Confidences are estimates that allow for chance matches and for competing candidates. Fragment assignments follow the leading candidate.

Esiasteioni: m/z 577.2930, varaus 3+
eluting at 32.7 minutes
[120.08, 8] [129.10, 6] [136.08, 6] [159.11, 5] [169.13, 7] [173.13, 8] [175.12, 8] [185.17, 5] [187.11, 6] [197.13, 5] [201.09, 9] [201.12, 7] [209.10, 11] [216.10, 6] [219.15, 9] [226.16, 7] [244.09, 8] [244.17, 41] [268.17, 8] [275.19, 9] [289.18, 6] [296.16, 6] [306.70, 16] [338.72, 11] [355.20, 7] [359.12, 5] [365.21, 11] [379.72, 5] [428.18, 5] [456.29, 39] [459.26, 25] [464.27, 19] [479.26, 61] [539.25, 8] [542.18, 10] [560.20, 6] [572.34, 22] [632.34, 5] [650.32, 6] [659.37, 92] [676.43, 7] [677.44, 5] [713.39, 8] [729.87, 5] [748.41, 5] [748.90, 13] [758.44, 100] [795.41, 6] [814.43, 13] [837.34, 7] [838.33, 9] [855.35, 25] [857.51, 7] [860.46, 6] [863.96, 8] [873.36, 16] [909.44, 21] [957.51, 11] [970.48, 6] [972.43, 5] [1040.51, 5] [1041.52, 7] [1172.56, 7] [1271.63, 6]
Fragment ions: 244.17: y2 | 459.26: y4 | 572.34: y5 | 659.37: y6 | 758.44: y7 | 379.72: y7^2+ | 857.51: y8 | 201.09: b2 | 873.36: b8 | 972.43: b9 | 1271.63: b12 | 129.10: y1-H2O | 226.16: y2-H2O | 355.20: y3-NH3 | 296.16: b3-H2O | 539.25: b5-H2O | 855.35: b8-H2O | 159.11: internal SV-CO | 173.13: internal SL-CO | 187.11: internal SV | 201.12: internal SL | 216.10: internal SQ | 244.09: internal NE | 359.12: internal NED
Candidate peptides:
1. EAINEDNSVVSLSQPK (very likely)
Modified residues: none
Monoisotopic mass: 1728.8530 Da
Mass error: +2.4 ppm
Share of listed intensity explained: 51%
Bond coverage: 7 of 15
Protein match: Transitional endoplasmic reticulum ATPase (VCP, P55072)
Protein positions: 30-45
Organism: Homo sapiens
Measured neutral mass: 1728.857 Da
Probable second peptide in the scan: RAHVIVMAATNRPNSIDPALR (4+, m/z 576.32): 175.12: y1 | 365.21: b3 | 456.29: y4 | 464.27: b4 | 676.43: b6

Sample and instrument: The sample comes from Homo sapiens. The fragments were produced by HCD.